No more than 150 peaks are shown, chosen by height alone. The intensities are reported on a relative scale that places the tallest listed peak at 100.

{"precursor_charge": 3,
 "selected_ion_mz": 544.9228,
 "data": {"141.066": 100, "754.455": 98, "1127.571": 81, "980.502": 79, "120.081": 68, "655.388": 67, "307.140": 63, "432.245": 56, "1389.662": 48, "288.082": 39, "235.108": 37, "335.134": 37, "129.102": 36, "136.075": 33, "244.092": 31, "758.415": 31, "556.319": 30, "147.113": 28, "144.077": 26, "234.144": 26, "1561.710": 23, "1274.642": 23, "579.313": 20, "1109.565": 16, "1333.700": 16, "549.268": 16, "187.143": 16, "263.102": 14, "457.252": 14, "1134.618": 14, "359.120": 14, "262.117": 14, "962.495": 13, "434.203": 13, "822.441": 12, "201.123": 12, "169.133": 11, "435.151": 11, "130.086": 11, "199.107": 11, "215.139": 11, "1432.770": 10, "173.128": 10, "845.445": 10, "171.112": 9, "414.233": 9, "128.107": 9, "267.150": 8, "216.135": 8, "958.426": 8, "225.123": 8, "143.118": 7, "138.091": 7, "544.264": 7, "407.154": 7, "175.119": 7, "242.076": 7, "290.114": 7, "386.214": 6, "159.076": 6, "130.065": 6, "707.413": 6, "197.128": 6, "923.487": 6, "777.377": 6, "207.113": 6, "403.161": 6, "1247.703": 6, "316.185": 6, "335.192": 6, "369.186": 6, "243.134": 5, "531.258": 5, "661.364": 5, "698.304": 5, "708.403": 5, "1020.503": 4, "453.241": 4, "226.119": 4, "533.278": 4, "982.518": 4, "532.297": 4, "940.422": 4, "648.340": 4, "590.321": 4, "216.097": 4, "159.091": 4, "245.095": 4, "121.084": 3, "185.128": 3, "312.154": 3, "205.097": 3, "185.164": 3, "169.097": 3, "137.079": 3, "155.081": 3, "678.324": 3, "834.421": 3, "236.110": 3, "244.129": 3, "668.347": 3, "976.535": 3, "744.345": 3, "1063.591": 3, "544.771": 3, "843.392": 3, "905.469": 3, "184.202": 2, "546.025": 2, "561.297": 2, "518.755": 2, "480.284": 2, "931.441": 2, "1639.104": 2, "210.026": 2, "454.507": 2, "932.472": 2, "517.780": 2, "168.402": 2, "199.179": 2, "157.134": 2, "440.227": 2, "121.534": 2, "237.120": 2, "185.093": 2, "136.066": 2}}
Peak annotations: y_1 +K at 147.11; y_2 +S at 234.14; y_3 +T at 335.19; y_4 +P at 432.25; y_5 +F at 579.31; y_6 +K at 707.41; y_7 +D at 822.44; y_8 +T at 923.49; y_9 +G at 980.50; y_10 +F at 1127.57; y_11 +F at 1274.64; y_12 +D at 1389.66; b_2 +(cam)-AD at 244.09; b_3 +D at 359.12; y_1-H2O at 129.10; y_1-NH3 at 130.09; y_2-H2O at 216.14; y_4-H2O at 414.23; y_5-H2O at 561.30; y_8-H2O at 905.47; y_8-H2O++ at 453.24; y_9-H2O at 962.50; y_10-H2O at 1109.57; y_13-NH3++ at 744.35; a_2 at 216.10; immonium F at 120.08; immonium F isotope at 121.08; b_2 isotope at 245.10
Plausible peptides: {"(cam)-ADDFFGTDKFPTSK": "50%", "AD(cam)DFFGTDKFPTSK": "35%"}

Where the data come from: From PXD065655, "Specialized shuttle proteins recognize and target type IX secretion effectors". The sample under study is from Flavobacterium johnsoniae. Sample conditions: strain: CJ1827 (streptomycin-resistant derivative of ATCC 17061); material: cell lysate; medium: Casitone Yeast Extract (CYE); extract: anti-GFP co-immunoprecipitation after DSSO cross-linking. The digestion used trypsin. The experiment used Q Exactive Plus as its mass spectrometer. Fragments with a clear isotope pattern were recalculated as singly charged ions.